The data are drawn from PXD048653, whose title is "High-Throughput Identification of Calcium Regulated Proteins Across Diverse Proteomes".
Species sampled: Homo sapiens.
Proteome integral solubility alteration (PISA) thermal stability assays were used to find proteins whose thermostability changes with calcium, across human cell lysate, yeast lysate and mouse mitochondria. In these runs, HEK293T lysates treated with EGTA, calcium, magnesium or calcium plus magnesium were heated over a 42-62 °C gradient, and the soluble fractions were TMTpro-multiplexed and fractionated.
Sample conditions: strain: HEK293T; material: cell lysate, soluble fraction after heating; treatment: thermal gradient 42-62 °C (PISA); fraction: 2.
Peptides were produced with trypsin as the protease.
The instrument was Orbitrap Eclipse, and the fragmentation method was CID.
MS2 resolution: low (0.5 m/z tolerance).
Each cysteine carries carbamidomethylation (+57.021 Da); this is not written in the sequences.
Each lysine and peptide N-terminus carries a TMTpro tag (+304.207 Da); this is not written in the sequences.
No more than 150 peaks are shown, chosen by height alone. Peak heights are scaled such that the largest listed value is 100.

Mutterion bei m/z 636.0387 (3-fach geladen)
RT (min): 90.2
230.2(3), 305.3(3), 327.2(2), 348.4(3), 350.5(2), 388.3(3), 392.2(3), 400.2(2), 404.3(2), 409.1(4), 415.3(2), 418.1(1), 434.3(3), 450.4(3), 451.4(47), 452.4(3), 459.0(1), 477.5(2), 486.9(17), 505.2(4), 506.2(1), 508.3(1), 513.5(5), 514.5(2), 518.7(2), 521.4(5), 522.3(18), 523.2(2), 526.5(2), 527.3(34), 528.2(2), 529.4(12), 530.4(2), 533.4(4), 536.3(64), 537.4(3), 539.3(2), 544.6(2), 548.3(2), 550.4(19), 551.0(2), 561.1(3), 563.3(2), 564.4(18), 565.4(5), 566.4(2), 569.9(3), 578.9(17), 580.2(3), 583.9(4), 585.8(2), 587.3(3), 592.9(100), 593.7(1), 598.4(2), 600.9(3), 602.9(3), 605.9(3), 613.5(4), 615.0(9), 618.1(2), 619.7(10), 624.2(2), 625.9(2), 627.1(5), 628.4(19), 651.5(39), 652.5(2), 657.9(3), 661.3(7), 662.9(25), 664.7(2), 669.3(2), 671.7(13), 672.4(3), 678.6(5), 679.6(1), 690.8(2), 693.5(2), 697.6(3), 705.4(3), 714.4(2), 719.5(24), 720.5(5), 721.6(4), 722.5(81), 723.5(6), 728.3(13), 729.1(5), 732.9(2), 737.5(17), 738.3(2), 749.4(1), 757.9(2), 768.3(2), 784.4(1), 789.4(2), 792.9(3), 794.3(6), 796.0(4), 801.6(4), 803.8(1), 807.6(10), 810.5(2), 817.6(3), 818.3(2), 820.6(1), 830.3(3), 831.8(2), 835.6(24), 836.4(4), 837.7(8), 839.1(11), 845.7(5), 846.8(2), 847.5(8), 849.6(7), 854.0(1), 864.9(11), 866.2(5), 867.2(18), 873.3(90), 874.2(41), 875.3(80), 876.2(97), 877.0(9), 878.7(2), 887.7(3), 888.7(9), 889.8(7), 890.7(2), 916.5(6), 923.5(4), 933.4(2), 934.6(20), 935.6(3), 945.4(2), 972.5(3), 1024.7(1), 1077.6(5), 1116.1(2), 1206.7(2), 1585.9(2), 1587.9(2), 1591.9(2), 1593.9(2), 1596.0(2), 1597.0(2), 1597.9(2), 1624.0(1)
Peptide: EVQWSHLASLK, probability 0.99
Molecular formula: C75[13C]14H142N18[15N]4O23
Intensity explained: 44%
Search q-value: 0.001
Protein's organism: Homo sapiens
Order taken from the database: E1-V2
Marked peaks:
- b7²⁺, 592.9
- y4, 722.5
- b6²⁺, 536.3
- y1, 451.4
- y3, 651.5
- b6-H2O²⁺, 527.3
- b9-H2O²⁺, 662.9
- b10-H2O²⁺, 719.5
- y5, 835.6
- b5, 934.6
- b8²⁺, 628.4
- y2, 564.4
- y6²⁺, 486.9
- b9²⁺, 671.7
- b10²⁺, 728.3
- b8-H2O²⁺, 619.7
- b4, 847.5
- b3, 661.3
- b5-H2O, 916.5
- y4 M+1, 723.5
- y2 M+1, 565.4
- b2, 533.4
- y5 M+1, 836.4
- b5 M+1, 935.6
- y1 M+1, 452.4
- y3 M+1, 652.5